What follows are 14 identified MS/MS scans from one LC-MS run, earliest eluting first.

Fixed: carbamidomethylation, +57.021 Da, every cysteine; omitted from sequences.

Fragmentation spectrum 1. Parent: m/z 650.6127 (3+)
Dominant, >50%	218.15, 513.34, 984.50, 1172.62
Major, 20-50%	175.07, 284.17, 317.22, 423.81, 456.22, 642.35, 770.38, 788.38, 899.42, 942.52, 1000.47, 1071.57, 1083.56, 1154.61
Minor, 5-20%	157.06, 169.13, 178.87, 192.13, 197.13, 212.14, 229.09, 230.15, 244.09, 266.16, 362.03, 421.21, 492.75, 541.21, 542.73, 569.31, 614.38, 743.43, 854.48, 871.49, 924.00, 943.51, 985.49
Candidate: SSSNNTNNMTSNEIGDHK (probable, 90%)
Modifications: none
Calculated mass: 1948.8181 Da
Ion assignments: 157.06 = b2-H2O; 175.07 = b2; 244.09 = b3-H2O; 266.16 = y2-H2O; 284.17 = y2; 456.22 = y4; 569.31 = y5; 899.42 = y8; 1000.47 = y9
Probably co-isolated: KTEAQETPVVAK [z=2] - 218.15 = y2; 230.15 = b2; 317.22 = y3; 513.34 = y5; 614.38 = y6; 743.43 = y7; 788.38 = b7; 871.49 = y8; 942.52 = y9; 984.50 = b9; 1071.57 = y10; 1083.56 = b10; 1154.61 = b11; 1172.62 = y11

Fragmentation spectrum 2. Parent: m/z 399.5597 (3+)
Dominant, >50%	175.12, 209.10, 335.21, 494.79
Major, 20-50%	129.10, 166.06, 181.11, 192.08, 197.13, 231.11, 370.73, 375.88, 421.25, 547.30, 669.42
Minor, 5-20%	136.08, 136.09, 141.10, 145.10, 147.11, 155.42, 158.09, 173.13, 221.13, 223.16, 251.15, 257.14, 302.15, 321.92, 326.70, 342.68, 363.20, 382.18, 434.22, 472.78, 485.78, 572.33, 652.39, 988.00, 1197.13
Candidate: AHFTAPAGLRR (confident, 99%)
Modifications: none
Calculated mass: 1195.6574 Da
Ion assignments: 158.09 = y1-NH3; 175.12 = y1; 181.11 = a2; 209.10 = b2; 326.70 = y6-NH3++; 335.21 = y6++; 370.73 = y7++; 375.88 = y10+++; 421.25 = y8++; 485.78 = y9-H2O++; 494.79 = y9++; 652.39 = y6-NH3; 669.42 = y6

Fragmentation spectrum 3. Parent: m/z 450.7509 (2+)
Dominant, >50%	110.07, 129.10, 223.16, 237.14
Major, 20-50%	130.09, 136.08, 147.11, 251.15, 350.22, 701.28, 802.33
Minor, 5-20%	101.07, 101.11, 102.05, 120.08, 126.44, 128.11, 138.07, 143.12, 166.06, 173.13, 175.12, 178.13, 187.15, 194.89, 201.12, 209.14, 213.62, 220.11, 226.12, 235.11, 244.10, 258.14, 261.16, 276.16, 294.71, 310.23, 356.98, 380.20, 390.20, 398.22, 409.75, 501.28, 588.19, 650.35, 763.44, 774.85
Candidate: HIFINEK (confident, 99%)
Modifications: none
Calculated mass: 899.4865 Da
Ion assignments: 101.11 = imm. K; 102.05 = imm. E; 110.07 = imm. H; 120.08 = imm. F; 129.10 = y1-H2O; 130.09 = y1-NH3; 147.11 = y1; 223.16 = a2; 244.10 = internal NE; 251.15 = b2; 258.14 = y2-H2O; 261.16 = internal IF; 276.16 = y2; 390.20 = y3; 398.22 = b3; 650.35 = y5; 763.44 = y6

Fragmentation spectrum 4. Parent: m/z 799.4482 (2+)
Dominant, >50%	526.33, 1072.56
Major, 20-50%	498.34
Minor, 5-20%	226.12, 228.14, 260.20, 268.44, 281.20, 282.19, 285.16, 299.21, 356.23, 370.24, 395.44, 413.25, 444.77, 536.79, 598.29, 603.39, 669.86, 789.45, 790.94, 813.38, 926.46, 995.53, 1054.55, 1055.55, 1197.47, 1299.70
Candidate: KGIGGIPADADKNTIK (probable, 90%)
Modifications: none
Calculated mass: 1596.8835 Da
Ion assignments: 228.14 = internal GIG; 260.20 = y2; 281.20 = b3-H2O; 282.19 = b3-NH3; 285.16 = internal GIGG; 299.21 = b3; 356.23 = b4; 413.25 = b5; 498.34 = a6; 526.33 = b6; 536.79 = y10++; 598.29 = internal PADADK; 603.39 = y5; 669.86 = b14++; 789.45 = y7; 790.94 = prec-NH3++; 995.53 = b11; 1054.55 = y10-H2O; 1055.55 = y10-NH3; 1072.56 = y10; 1299.70 = y13

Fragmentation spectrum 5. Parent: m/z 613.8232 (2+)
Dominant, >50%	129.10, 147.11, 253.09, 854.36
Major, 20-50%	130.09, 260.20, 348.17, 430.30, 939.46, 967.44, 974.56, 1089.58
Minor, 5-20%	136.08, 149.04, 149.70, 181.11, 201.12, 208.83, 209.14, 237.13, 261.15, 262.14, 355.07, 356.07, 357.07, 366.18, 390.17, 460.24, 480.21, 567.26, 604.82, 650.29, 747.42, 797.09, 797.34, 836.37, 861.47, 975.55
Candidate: HDINSTEGIIK (confident, 99%)
Modifications: none
Calculated mass: 1225.6303 Da
Ion assignments: 129.10 = y1-H2O; 130.09 = y1-NH3; 147.11 = y1; 253.09 = b2; 260.20 = y2; 348.17 = b3-H2O; 366.18 = b3; 390.17 = b7-H2O++; 430.30 = y4; 480.21 = b4; 567.26 = b5; 604.82 = prec-H2O++; 650.29 = b6-H2O; 747.42 = y7; 797.34 = b7; 854.36 = b8; 861.47 = y8; 939.46 = a9; 967.44 = b9; 974.56 = y9; 1089.58 = y10

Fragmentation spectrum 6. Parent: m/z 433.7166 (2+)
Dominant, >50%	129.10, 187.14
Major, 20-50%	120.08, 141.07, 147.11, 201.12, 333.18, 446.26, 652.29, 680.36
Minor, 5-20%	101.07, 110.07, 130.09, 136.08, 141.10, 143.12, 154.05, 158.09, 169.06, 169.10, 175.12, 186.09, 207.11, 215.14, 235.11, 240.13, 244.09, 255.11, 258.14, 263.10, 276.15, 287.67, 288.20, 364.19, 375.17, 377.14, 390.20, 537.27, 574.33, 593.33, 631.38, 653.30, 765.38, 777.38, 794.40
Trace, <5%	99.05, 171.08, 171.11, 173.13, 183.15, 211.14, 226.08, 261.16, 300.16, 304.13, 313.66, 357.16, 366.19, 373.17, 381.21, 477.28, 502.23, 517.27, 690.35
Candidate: TLDFNEK (confident, 99%)
Modifications: none
Calculated mass: 865.4181 Da
Ion assignments: 120.08 = imm. F; 129.10 = y1-H2O; 130.09 = y1-NH3; 147.11 = y1; 187.14 = a2; 215.14 = b2; 258.14 = y2-H2O; 276.15 = y2; 373.17 = y3-NH3; 377.14 = internal DFN; 390.20 = y3; 537.27 = y4; 652.29 = y5; 765.38 = y6

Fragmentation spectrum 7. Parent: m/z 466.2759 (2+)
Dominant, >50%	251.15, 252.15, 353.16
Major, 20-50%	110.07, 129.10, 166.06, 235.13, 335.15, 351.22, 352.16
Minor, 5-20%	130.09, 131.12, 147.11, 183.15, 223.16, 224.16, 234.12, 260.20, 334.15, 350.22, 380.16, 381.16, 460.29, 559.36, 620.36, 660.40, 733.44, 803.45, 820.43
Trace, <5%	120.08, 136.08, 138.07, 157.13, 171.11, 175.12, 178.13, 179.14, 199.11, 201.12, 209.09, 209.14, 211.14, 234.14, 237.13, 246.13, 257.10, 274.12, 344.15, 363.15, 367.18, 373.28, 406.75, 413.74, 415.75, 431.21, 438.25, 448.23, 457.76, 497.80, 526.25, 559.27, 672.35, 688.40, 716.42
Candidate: KSIDDIIK (probable, 90%)
Modifications: none
Calculated mass: 930.5386 Da
Ion assignments: 129.10 = y1-H2O; 130.09 = y1-NH3; 147.11 = y1; 199.11 = b2-NH3; 260.20 = y2; 373.28 = y3; 457.76 = prec-NH3++; 559.27 = b5; 672.35 = b6; 716.42 = y6; 803.45 = y7

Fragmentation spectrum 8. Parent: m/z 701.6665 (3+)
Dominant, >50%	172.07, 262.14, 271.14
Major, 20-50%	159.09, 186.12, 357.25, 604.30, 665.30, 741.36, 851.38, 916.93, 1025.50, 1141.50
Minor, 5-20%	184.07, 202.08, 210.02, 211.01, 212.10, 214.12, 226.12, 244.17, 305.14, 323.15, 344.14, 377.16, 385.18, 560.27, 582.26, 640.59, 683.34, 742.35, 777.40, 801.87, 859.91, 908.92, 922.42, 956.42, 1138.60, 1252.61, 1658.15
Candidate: NGVNVDDHNLNGLHNLDDK (confident, 99%)
Modifications: none
Calculated mass: 2101.9777 Da
Ion assignments: 172.07 = b2; 186.12 = internal VN-CO; 214.12 = internal VN; 262.14 = y2; 271.14 = b3; 344.14 = internal LDD; 377.16 = y3; 385.18 = b4; 582.26 = b6-NH3; 604.30 = y5; 741.36 = y6; 801.87 = y14-NH3++; 851.38 = b8; 859.91 = y15++; 916.93 = y16++; 1025.50 = y9; 1138.60 = y10; 1252.61 = y11

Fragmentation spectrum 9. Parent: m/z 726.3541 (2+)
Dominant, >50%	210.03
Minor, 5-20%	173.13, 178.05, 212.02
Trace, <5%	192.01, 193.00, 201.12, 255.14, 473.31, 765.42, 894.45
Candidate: SINNEEYELNVK (probable, 90%)
Modifications: none
Calculated mass: 1450.6940 Da
Ion assignments: 173.13 = a2; 201.12 = b2; 473.31 = y4; 765.42 = y6; 894.45 = y7

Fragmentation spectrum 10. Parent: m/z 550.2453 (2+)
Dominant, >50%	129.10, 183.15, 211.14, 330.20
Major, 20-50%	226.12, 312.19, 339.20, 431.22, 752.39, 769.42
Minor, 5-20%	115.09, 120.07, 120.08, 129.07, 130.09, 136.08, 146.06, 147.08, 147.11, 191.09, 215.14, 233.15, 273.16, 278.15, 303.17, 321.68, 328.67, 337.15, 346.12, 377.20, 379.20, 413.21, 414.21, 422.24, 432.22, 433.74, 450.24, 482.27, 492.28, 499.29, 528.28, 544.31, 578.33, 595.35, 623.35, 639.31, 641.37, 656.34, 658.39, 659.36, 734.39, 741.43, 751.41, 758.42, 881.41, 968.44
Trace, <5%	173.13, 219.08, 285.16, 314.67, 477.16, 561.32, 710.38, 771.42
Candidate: MSEEMITMK (probable, 90%)
Modifications: none
Calculated mass: 1098.4759 Da
Ion assignments: 129.10 = y1-H2O; 130.09 = y1-NH3; 147.11 = y1; 191.09 = a2; 219.08 = b2; 278.15 = y2; 379.20 = y3; 477.16 = b4; 492.28 = y4; 881.41 = y7; 968.44 = y8

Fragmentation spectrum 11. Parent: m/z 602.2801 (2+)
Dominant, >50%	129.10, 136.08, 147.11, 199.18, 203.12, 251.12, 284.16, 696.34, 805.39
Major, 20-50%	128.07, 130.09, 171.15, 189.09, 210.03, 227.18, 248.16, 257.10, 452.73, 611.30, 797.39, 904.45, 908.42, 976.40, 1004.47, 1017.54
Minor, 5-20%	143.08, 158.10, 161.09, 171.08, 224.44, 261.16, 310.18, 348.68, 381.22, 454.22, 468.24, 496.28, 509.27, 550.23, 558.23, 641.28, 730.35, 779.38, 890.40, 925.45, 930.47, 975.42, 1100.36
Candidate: FMQTPMSAYK (confident, 99%)
Modifications: none
Calculated mass: 1202.5464 Da
Ion assignments: 129.10 = y1-H2O; 130.09 = y1-NH3; 136.08 = imm. Y; 147.11 = y1; 251.12 = a2; 310.18 = y2; 348.68 = y6++; 381.22 = y3; 454.22 = y8-H2O++; 468.24 = y4; 550.23 = internal PMSAY; 696.34 = y6; 779.38 = y7-H2O; 797.39 = y7; 908.42 = y8-NH3; 925.45 = y8

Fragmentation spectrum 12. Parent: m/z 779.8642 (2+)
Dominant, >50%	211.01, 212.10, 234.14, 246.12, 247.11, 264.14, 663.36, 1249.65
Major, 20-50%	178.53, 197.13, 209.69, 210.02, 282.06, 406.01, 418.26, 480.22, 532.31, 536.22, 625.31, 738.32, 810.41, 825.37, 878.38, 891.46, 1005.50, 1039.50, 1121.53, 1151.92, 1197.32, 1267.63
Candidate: QYFDNIDMNALSK (confident, 99%)
Modifications: none
Calculated mass: 1557.7133 Da
Ion assignments: 234.14 = y2; 264.14 = a2; 418.26 = y4; 532.31 = y5; 536.22 = b4-H2O; 663.36 = y6; 878.38 = b7-H2O; 891.46 = y8; 1005.50 = y9

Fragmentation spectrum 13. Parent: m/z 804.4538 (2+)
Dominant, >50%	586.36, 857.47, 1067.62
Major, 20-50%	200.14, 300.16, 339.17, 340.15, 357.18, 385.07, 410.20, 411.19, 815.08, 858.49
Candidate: QLDALPIPSSPTLQK (probable, 90%)
Modifications: none
Calculated mass: 1606.8930 Da
Ion assignments: 300.16 = internal LDA; 339.17 = b3-H2O; 340.15 = b3-NH3; 357.18 = b3; 410.20 = b4-H2O; 411.19 = b4-NH3; 586.36 = y5; 857.47 = y8; 1067.62 = y10

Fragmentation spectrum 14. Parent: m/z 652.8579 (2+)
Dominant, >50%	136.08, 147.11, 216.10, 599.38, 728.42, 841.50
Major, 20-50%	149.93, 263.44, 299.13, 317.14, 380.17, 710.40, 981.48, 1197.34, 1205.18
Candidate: TNTFIEPLEIK (confident, 99%)
Modifications: none
Calculated mass: 1303.7024 Da
Ion assignments: 147.11 = y1; 216.10 = b2; 299.13 = b3-H2O; 317.14 = b3; 599.38 = y5; 710.40 = y6-H2O; 728.42 = y6; 841.50 = y7

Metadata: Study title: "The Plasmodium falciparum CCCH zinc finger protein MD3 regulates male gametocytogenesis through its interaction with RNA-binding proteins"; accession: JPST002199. Experimental condition: organism: Plasmodium falciparum. The digestion used trypsin. The peptide ions were fragmented by HCD.